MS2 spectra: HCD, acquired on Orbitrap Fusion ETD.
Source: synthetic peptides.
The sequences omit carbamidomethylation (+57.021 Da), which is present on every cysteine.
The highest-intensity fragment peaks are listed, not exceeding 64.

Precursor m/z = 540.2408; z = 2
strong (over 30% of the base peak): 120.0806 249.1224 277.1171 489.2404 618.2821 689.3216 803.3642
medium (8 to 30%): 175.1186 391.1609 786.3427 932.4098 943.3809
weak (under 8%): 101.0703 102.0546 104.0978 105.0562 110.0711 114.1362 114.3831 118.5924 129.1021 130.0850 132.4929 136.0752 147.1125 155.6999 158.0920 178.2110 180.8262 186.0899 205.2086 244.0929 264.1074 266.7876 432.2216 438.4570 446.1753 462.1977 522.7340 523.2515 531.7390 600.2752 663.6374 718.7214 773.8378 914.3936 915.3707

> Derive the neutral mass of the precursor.
Using (m/z − 1.00728) × 2, the mass is 1078.467 Da.

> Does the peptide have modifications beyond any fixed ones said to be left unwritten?
None.

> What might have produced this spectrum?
{"FENAEGQER": "99%"}

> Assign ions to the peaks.
175.1186  y1 +R
432.2216  y3 +QE
489.2404  y4 +G
618.2821  y5 +E
689.3216  y6 +A
803.3642  y7 +N
932.4098  y8 +E
277.1171  b2 +FE
391.1609  b3 +N
462.1977  b4 +A
158.0920  y1-NH3
600.2752  y5-H2O
786.3427  y7-NH3
914.3936  y8-H2O
915.3707  y8-NH3
249.1224  a2
186.0899  internal-NA
244.0929  internal-EN
101.0703  imm(Q)
102.0546  imm(E)
120.0806  imm(F)

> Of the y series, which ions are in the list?
y1, y3, y4, y5, y6, y7 and y8.

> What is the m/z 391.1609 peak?
The peak at m/z 391.1609 is assigned to b3, which represents the first 3 residues (FEN), charge 1+.